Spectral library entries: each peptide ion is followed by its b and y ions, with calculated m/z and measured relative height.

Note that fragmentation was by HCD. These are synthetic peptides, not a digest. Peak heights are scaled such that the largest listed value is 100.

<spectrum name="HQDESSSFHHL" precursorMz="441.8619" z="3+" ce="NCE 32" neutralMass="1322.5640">
<x>132.1019 255.6008 266.1248 269.1608 277.1477 299.1168 320.6637 364.1797 381.1517 406.2197 510.1943 528.2125 553.2881 597.2263 640.3202 684.2584 727.3522 771.2904 814.3842 918.3588 1055.4177</x>
<height>28 4 43 100 10 7 12 5 67 45 82 6 22 29 45 8 23 4 11 7 4</height>
<ion>"y1" "b4^2" "b2" "y2" "y4^2" "b5^2" "y5^2" "y6^2" "b3" "y3" "b4" "b9^2" "y4" "b5" "y5" "b6" "y6" "b7" "y7" "b8" "b9"</ion>
</spectrum>

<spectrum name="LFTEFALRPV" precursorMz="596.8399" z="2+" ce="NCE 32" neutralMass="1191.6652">
<x>215.1390 261.1598 351.7185 362.2074 371.2401 484.3242 491.2500 555.3613 702.4297 709.3555 831.4723 932.5200 978.5407 1079.5884</x>
<height>28 33 2 8 16 21 3 37 72 2 35 100 14 11</height>
<ion>"y2" "b2" "y6^2" "b3" "y3" "y4" "b4" "y5" "y6" "b6" "y7" "y8" "b8" "y9"</ion>
</spectrum>

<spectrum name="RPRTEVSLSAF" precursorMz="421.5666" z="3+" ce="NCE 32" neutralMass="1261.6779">
<x>166.0863 237.1234 320.6799 370.2141 413.7301 470.2722 513.7881 549.3067 826.4530 939.5370</x>
<height>100 8 8 4 31 26 75 15 1 2</height>
<ion>"y1" "y2" "b5^2" "b6^2" "b7^2" "b8^2" "b9^2" "b10^2" "b7" "b8"</ion>
</spectrum>

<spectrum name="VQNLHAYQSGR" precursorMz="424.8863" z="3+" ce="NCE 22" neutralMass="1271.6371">
<x>228.1343 296.6637 319.1725 332.1823 342.1772 409.6988 447.2310 466.2408 523.2623 587.2916 592.3202 610.2944 681.3315 818.3904</x>
<height>17 5 6 3 2 20 8 7 100 64 1 8 11 4</height>
<ion>"b2" "b5^2" "y3" "b6^2" "b3" "y7^2" "y4" "y8^2" "y9^2" "y10^2" "b5" "y5" "y6" "y7"</ion>
</spectrum>

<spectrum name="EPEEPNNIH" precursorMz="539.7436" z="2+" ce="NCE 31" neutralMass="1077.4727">
<x>156.0768 227.1026 269.1608 297.6534 356.1452 383.2037 475.2223 497.2467 594.2994 723.3420 852.3846</x>
<height>16 3 7 17 4 6 9 6 100 6 11</height>
<ion>"y1" "b2" "y2" "y5^2" "b3" "y3" "y8^2" "y4" "y5" "y6" "y7"</ion>
</spectrum>

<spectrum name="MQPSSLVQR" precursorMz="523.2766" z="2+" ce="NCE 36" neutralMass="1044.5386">
<x>175.1190 260.1064 303.1775 393.7271 402.2459 515.3300 602.3621 689.3940 786.4468</x>
<height>6 12 2 8 4 3 10 17 100</height>
<ion>"y1" "b2" "y2" "y7^2" "y3" "y4" "y5" "y6" "y7"</ion>
</spectrum>

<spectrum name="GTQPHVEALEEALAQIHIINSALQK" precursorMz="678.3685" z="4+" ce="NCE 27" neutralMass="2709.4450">
<x>147.1128 159.0764 275.1714 287.1350 388.2554 410.7010 459.2926 467.2431 483.6243 507.3033 512.3009 521.2466 531.7643 546.3246 568.8430 596.2856 620.3151 631.0264 631.8042 632.8723 660.3675 668.3908 688.3463 724.9328 749.3577 760.4514 773.4516 776.4288 808.7797 820.3948 824.9727 851.4659 886.5356 889.4940 933.4789 946.0360 981.5546 1023.5945 1046.0758 1062.5215 1095.6101 1136.6786 1191.5641 1262.6012 1335.7743</x>
<height>3 7 5 2 3 3 1 8 5 2 11 1 15 2 11 16 4 1 14 16 11 100 3 71 7 71 12 10 18 34 67 2 9 41 30 2 2 13 1 16 2 3 4 6 1</height>
<ion>"y1" "b2" "y2" "b3" "y3" "b8^2" "y4" "b9^2" "y13^3" "y14^3" "y9^2" "b5" "b10^2" "y5" "y10^2" "b11^2" "b6" "y17^3" "b12^2" "y11^2" "y6" "y12^2" "b13^2" "y13^2" "b7" "y14^2" "y7" "y21^3" "y22^3" "b8" "y15^2" "y23^3" "y8" "y16^2" "b9" "y17^2" "y18^2" "y9" "y19^2" "b10" "y20^2" "y10" "b11" "b12" "y12"</ion>
</spectrum>

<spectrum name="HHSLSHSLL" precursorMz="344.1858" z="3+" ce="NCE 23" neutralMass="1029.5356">
<x>132.1019 138.0662 181.5822 245.1860 275.1251 350.1697 362.1571 393.6857 450.2278 556.3090 562.2732 786.3641</x>
<height>34 2 2 3 14 44 5 100 12 7 9 2</height>
<ion>"y1" "b2^2" "b3^2" "y2" "b2" "b6^2" "b3" "b7^2" "b8^2" "y5" "b5" "b7"</ion>
</spectrum>

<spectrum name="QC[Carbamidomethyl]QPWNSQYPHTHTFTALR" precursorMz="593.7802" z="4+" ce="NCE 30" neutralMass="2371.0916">
<x>175.1190 288.2030 289.0965 359.2401 394.2122 417.1551 423.2350 460.2878 473.7589 514.2078 520.2635 542.2883 558.2778 589.2548 590.8147 607.3562 652.6552 672.3464 700.2872 708.4039 736.3757 779.8917 814.3301 836.9131 845.4628 929.9528 946.5105 1029.4207 1083.5695 1180.6222</x>
<height>12 1 23 4 5 21 5 18 6 8 7 35 2 2 100 13 34 35 8 14 10 48 3 50 14 7 18 2 5 15</height>
<ion>"y1" "y2" "b2" "y3" "y10^3" "b3" "y7^2" "y4" "y8^2" "b4" "y13^3" "y9^2" "y14^3" "b14^3" "y10^2" "y5" "y16^3" "y11^2" "b5" "y6" "y12^2" "y13^2" "b6" "y14^2" "y7" "y15^2" "y8" "b8" "y9" "y10"</ion>
</spectrum>

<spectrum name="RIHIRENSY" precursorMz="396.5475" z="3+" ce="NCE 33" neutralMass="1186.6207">
<x>182.0812 204.1293 269.1132 270.1924 338.7219 403.2432 407.2514 460.2647 503.7807 520.3354 668.2998 781.3839</x>
<height>48 10 8 16 14 27 29 100 13 8 6 6</height>
<ion>"y1" "b3^2" "y2" "b2" "b5^2" "b6^2" "b3" "b7^2" "b8^2" "b4" "y5" "y6"</ion>
</spectrum>

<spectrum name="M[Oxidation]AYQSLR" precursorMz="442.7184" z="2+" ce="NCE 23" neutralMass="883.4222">
<x>175.1190 219.0798 252.1505 288.2030 333.6821 375.2350 382.1431 503.2936 510.2017 597.2337 666.3569 737.3940</x>
<height>12 49 1 8 10 44 27 60 5 2 100 25</height>
<ion>"y1" "b2" "y4^2" "y2" "y5^2" "y3" "b3" "y4" "b4" "b5" "y5" "y6"</ion>
</spectrum>

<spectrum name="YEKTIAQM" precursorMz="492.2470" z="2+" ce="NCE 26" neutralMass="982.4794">
<x>150.0583 278.1169 293.1132 349.1540 353.6921 417.7214 421.2082 522.2559 563.2858 635.3399 691.3807 706.3770 820.4233 834.4356</x>
<height>100 23 43 11 7 33 6 12 3 28 73 71 24 47</height>
<ion>"y1" "y2" "b2" "y3" "b6^2" "b7^2" "b3" "b4" "y5" "b5" "y6" "b6" "y7" "b7"</ion>
</spectrum>

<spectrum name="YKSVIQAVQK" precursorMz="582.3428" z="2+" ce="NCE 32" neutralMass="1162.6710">
<x>147.1128 275.1714 292.1656 374.2398 379.1976 445.2769 500.8111 573.3355 686.4196 785.4880 790.4457 872.5200 1017.5728</x>
<height>43 16 30 10 9 19 18 23 27 17 5 100 5</height>
<ion>"y1" "y2" "b2" "y3" "b3" "y4" "y9^2" "y5" "y6" "y7" "b7" "y8" "b9"</ion>
</spectrum>